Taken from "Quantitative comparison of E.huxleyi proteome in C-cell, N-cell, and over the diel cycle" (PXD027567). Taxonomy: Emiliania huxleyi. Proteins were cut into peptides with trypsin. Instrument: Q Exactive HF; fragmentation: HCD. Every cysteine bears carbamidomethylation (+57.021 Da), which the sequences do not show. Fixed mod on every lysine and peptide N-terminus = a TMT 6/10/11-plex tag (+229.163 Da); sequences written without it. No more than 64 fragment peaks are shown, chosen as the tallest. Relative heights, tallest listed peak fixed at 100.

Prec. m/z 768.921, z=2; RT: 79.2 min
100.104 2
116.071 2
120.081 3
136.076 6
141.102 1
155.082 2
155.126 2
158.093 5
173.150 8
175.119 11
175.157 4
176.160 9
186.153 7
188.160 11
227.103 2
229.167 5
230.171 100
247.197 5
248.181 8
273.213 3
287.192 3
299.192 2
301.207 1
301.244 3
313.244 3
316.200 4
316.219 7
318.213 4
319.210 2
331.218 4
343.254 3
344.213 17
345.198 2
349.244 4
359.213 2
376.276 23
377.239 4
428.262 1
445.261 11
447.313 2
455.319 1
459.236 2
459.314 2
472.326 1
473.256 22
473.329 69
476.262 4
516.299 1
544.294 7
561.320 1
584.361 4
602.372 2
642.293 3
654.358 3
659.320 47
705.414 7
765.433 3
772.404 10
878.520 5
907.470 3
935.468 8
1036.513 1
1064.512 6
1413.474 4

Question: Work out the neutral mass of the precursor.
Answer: M = (m/z − 1.00728) × 2 = 1535.827 Da.

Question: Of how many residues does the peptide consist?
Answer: Peptide length = 9 residues.

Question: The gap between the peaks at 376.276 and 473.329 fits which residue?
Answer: The match is proline (P): gap 97.053, residue mass 97.053.

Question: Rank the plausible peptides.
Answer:
- NEADIYEPK (99%)

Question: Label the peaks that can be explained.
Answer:
136.076,immonium Y
227.103,internal EP
230.171,cleaved tag
316.219,a1
344.213,b1
376.276,y1
445.261,a2
455.319,y2-H2O
473.256,b2
473.329,y2
516.299,a3
544.294,b3
584.361,y3-H2O
602.372,y3
642.293,b4-NH3
659.320,b4
765.433,y4
772.404,b5
878.520,y5
907.470,a6
935.468,b6
1036.513,a7
1064.512,b7

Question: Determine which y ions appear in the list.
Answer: y1, y2, y3, y4 and y5.

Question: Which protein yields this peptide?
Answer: Peptidyl-prolyl cis-trans isomerase (EHUX00137_LOCUS47897, A0A7S3U442), residues 161 to 169; the same sequence is also encoded elsewhere (other genes: 2).